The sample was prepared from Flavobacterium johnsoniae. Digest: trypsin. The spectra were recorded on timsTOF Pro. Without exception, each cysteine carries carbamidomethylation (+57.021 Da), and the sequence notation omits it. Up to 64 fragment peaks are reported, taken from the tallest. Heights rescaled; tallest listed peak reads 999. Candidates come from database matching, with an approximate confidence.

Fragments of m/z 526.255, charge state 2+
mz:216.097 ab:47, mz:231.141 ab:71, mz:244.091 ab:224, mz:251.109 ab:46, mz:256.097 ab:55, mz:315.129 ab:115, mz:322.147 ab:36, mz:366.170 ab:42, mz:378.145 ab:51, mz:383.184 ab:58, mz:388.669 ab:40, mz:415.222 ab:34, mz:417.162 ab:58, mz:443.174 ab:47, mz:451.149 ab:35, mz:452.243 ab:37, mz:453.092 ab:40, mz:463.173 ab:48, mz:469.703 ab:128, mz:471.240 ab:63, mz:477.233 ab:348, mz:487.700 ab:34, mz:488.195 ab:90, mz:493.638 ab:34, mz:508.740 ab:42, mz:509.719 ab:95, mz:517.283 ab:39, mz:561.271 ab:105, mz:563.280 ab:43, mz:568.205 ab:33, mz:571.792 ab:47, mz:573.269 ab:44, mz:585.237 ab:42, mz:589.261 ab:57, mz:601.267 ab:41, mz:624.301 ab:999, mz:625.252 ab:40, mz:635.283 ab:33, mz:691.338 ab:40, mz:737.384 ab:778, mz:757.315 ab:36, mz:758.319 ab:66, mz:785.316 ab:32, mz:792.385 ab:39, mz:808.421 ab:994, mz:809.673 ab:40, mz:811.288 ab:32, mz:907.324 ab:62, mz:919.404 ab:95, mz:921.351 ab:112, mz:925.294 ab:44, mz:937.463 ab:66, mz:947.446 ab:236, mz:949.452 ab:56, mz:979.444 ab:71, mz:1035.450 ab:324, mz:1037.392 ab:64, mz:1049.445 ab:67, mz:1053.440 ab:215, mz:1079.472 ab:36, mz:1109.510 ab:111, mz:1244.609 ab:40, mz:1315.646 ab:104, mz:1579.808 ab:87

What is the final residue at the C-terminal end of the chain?
The residue is lysine (K).

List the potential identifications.
NEALFNDTK
ID confidence: 99%

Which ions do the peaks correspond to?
{"216.10": "a2", "244.09": "b2", "315.13": "b3", "477.23": "y4", "624.30": "y5", "737.38": "y6", "808.42": "y7", "937.46": "y8"}

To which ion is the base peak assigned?
At m/z 624.301: y5, corresponding to the last 5 residues (FNDTK), charge 1+.

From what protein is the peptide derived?
starch synthase (BKM63_05300, A0A1J7BUA4), residues 162 to 170; it is shared, with other genes numbering 1.

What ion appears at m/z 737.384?
At m/z 737.384: y6, corresponding to the last 6 residues (LFNDTK), charge 1+.

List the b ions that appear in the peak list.
b2 and b3.